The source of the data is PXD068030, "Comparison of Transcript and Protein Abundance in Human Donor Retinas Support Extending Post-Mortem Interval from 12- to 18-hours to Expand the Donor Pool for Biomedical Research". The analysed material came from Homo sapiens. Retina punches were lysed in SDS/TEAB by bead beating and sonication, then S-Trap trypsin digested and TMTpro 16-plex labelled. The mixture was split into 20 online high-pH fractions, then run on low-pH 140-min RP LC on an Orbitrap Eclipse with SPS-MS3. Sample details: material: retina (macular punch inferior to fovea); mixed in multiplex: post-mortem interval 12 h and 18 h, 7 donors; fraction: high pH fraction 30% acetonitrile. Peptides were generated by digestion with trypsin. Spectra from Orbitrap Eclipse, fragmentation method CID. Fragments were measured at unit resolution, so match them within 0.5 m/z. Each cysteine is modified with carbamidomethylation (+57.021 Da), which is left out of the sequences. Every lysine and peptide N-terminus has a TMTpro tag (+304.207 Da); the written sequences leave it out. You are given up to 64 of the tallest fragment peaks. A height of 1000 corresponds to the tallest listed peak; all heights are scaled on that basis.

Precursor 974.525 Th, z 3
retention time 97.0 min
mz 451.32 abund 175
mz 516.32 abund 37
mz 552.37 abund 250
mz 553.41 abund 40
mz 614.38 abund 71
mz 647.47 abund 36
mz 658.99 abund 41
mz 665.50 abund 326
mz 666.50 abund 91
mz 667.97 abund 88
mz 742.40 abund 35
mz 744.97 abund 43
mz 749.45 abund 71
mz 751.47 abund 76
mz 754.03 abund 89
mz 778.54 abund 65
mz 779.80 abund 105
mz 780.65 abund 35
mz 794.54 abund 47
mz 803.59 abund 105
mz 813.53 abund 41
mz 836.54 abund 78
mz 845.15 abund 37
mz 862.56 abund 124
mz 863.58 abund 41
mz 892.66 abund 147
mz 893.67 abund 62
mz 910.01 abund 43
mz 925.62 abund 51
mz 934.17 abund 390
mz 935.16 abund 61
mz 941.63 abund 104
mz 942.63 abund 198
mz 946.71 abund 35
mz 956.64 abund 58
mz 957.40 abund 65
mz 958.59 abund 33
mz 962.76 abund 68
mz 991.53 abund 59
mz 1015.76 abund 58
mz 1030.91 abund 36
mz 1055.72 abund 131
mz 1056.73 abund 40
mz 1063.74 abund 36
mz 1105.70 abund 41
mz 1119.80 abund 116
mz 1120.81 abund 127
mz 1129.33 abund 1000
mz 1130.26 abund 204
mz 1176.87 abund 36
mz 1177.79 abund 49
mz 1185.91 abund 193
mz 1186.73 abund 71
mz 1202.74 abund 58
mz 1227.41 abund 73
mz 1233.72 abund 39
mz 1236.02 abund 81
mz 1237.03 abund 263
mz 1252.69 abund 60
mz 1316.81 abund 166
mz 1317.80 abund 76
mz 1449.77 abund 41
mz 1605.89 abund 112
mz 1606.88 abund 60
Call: AEMIIEQNTDGVNFYNILTK (almost certain)
Mods: only the fixed ones; Elemental formula: C118[13C]14H211N27[15N]4O40S; Monoisotopic mass: 2920.5501 Da; Protein: Retinoid-inducible serine carboxypeptidase (SCPEP1, Q9HB40); Location: 256-275; Taxon: Homo sapiens; Measured neutral mass: 2920.553 Da; Residues the ladder does not order: A1-I4
Ion assignments: 1129.33 = b17(2+); 934.17 = b14(2+); 665.50 = y3; 552.37 = y2; 1185.91 = b18(2+); 451.32 = y1; 1316.81 = y8; 892.66 = y5; 1055.72 = y6; 862.56 = b5; 1119.80 = b7; 1605.89 = b12; 803.59 = b12(2+); 666.50 = y3 M+1; 754.03 = b11(2+); 667.97 = b9(2+); 1236.02 = b19(2+); 749.45 = b4; 778.54 = y4; 893.67 = y5 M+1; 1606.88 = b12 M+1; 991.53 = b6; 1015.76 = b15(2+); 1202.74 = y7; 744.97 = b11-H2O(2+); 1449.77 = b10; 863.58 = b5 M+1; 553.41 = y2 M+1; 1056.73 = y6 M+1; 1233.72 = b8; 845.15 = y12(2+); 647.47 = y3-H2O; 1063.74 = b16-H2O(2+)